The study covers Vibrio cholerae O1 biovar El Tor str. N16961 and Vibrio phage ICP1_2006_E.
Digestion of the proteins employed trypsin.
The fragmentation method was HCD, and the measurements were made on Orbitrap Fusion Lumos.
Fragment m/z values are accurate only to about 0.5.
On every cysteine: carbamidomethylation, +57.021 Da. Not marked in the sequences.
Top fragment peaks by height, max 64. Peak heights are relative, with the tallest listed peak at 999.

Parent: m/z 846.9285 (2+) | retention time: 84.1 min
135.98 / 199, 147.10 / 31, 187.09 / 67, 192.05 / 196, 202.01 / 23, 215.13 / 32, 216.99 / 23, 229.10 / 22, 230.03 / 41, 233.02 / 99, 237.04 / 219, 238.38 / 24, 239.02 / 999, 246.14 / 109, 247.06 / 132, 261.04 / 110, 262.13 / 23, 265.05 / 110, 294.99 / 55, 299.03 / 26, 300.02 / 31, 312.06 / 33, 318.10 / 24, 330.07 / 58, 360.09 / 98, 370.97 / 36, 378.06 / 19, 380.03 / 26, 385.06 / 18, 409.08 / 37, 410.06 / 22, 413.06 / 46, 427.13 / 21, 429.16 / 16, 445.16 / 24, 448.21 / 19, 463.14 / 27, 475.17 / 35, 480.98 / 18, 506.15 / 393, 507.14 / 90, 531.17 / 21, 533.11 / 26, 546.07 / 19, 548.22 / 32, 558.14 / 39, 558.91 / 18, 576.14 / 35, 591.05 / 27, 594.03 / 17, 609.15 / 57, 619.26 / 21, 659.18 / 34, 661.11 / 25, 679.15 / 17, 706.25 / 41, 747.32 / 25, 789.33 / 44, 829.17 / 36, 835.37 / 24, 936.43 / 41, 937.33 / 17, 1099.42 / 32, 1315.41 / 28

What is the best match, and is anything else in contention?
YTLDTYTESLPYVK
Probability: 0.99

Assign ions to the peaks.
506.15 is y(4); 237.04 is a(2); 247.06 is b(2)-H2O; 265.05 is b(2); 246.14 is y(2); 360.09 is b(3)-H2O; 507.14 is y(4) isotope; 936.43 is y(8); 706.25 is y(6); 409.08 is y(3); 576.14 is b(5)-H2O; 475.17 is b(4)-H2O; 1099.42 is y(9); 147.10 is y(1); 1315.41 is y(11); 835.37 is y(7); 229.10 is y(2)-NH3; 619.26 is y(5); 378.06 is b(3); 937.33 is y(8) isotope

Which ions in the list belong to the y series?
y1, y2, y3, y4, y5, y6, y7, y8, y9 and y11.

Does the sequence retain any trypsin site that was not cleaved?
None were missed.

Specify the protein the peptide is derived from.
Uncharacterized protein ORF74 (ORF74, F1D196, Vibrio phage), residues 83 to 96.

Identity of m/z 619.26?
The ion y(5) gives the peak at m/z 619.26; it corresponds to the last 5 residues (LPYVK), charge 1+.